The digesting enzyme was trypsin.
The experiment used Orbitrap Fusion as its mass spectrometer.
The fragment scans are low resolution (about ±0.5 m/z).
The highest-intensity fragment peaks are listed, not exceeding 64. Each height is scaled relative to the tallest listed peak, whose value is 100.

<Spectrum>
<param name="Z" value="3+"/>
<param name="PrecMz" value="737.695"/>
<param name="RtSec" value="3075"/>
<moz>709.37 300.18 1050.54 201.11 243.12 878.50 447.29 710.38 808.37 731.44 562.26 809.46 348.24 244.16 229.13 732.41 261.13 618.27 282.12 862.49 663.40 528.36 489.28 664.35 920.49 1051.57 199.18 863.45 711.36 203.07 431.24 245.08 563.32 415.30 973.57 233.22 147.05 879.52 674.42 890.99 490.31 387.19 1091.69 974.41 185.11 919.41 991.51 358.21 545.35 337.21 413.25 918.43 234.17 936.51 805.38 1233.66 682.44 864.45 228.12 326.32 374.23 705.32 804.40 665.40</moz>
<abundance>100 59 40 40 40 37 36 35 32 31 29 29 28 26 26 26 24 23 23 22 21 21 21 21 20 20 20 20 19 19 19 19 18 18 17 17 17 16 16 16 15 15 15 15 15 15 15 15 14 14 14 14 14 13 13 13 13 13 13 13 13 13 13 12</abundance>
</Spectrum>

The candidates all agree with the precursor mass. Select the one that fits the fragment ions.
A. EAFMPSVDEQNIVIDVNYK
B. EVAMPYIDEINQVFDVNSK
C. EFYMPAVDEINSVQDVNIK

B; EVAMPYIDEINQVFDVNSK.

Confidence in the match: 99%
Peak identities: 147.05: y1 | 234.17: y2 | 348.24: y3 | 447.29: y4 | 562.26: y5 | 709.37: y6 | 808.37: y7 | 936.51: y8 | 1050.54: y9 | 890.99: y15++ | 229.13: b2 | 300.18: b3 | 431.24: b4 | 528.36: b5 | 804.40: b7 | 919.41: b8 | 282.12: b3-H2O | 413.25: b4-H2O | 201.11: a2 | 731.44: p-H2O+++ | 710.38: y6 isotope | 1051.57: y9 isotope